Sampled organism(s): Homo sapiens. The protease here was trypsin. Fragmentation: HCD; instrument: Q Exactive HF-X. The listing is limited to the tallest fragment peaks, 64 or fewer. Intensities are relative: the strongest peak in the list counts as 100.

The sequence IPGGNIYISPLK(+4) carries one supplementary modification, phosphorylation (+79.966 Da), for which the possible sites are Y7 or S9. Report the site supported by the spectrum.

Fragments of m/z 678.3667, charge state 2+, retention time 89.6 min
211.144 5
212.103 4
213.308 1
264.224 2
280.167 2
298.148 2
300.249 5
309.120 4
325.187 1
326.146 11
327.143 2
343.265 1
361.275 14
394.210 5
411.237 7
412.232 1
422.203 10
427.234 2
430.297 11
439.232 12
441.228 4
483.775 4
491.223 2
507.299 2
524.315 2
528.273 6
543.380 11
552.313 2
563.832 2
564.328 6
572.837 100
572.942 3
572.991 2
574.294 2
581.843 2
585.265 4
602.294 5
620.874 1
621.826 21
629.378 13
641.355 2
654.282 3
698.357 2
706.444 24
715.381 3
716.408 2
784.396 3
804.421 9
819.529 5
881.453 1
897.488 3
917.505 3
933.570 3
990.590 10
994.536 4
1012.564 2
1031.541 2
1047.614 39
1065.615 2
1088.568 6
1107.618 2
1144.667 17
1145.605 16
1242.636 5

y4 at 528.273, y5 at 641.355 and b7 at 715.381 can be matched with the modification on S9, but not with it on Y7. S9 bears the modification, and the peptide is IPGGNIYIS(ph)PLK(+4).

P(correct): 99%
Assigned peaks: 211.144 is b2, 212.103 is PGG internal, 264.224 is y2, 325.187 is b4, 326.146 is PGGN internal, 343.265 is y3-H2O, 361.275 is y3, 411.237 is a5, 422.203 is b5-NH3, 430.297 is y4-H3PO4, 439.232 is b5, 491.223 is IS(ph)PL internal, 524.315 is y10-H3PO4^2+, 528.273 is y4, 543.380 is y5-H3PO4, 552.313 is b6, 572.837 is y11-H3PO4^2+, 602.294 is PGGNIY internal, 621.826 is y11^2+, 629.378 is precursor-H3PO4^2+, 641.355 is y5, 698.357 is b7-NH3, 706.444 is y6-H3PO4, 715.381 is b7, 804.421 is y6, 819.529 is y7-H3PO4, 897.488 is b9-H3PO4, 917.505 is y7, 933.570 is y8-H3PO4, 990.590 is y9-H3PO4, 994.536 is b10-H3PO4, 1031.541 is y8, 1047.614 is y10-H3PO4, 1088.568 is y9, 1107.618 is b11-H3PO4, 1144.667 is y11-H3PO4, 1242.636 is y11